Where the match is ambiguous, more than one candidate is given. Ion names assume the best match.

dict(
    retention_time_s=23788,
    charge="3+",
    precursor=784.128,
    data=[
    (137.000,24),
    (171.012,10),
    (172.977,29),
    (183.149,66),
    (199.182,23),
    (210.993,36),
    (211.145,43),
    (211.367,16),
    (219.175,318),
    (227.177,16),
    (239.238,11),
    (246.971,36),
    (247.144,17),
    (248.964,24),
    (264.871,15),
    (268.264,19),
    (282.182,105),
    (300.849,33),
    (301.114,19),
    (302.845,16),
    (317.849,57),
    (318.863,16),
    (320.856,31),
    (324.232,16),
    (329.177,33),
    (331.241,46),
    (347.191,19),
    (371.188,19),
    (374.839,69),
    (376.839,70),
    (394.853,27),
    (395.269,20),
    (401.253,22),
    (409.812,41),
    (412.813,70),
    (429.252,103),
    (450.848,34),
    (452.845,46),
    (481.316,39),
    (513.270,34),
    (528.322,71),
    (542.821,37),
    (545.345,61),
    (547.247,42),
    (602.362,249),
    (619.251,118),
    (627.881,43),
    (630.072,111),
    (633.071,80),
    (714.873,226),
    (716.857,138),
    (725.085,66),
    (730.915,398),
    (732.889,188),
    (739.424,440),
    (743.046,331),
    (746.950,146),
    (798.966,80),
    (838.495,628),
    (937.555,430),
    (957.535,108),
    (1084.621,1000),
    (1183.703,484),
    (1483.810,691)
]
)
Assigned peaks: 545.345 is y5; 602.362 is y6; 739.424 is y7; 838.495 is y8; 937.555 is y9; 1084.621 is y10; 542.821 is y10^2; 1183.703 is y11; 627.881 is y12^2; 1483.810 is y14; 957.535 is y18^2; 227.177 is b2; 324.232 is b3; 528.322 is y5-NH3; 199.182 is a2; 183.149 is internal LP-CO; 211.145 is internal LP; 247.144 is internal FV; 282.182 is internal PLA; 301.114 is internal NDA; 395.269 is internal LPLA; 429.252 is internal PLAF
First choice: LLPLAFVLNDAVFVVHGGLLSR, probability 0.99
PTMs: none; Theoretical neutral mass: 2349.3573 Da; Backbone bonds with an ion: 12 of 21; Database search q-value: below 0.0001; Source protein: Serine/threonine-protein phosphatase T (BN1205_096300, B6K8R8); Protein's organism: Toxoplasma gondii; Observed mass: 2349.362 Da

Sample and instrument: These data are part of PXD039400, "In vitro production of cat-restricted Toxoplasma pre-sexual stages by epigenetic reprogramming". Species listed for the study: Homo sapiens and Toxoplasma gondii RH. Experimental condition: strain: RH AP2XII-1 mAID / AP2XI-2 mAID; material: infected human foreskin fibroblast cells; genotype: AP2XII-1 and AP2XI-2 conditional double knockdown (auxin-inducible degron); treatment: indole-3-acetic acid (AP2 depletion); time: 48 h; medium: DMEM with 10% fetal bovine serum. The proteins underwent trypsin digestion. Acquired on Q Exactive HF.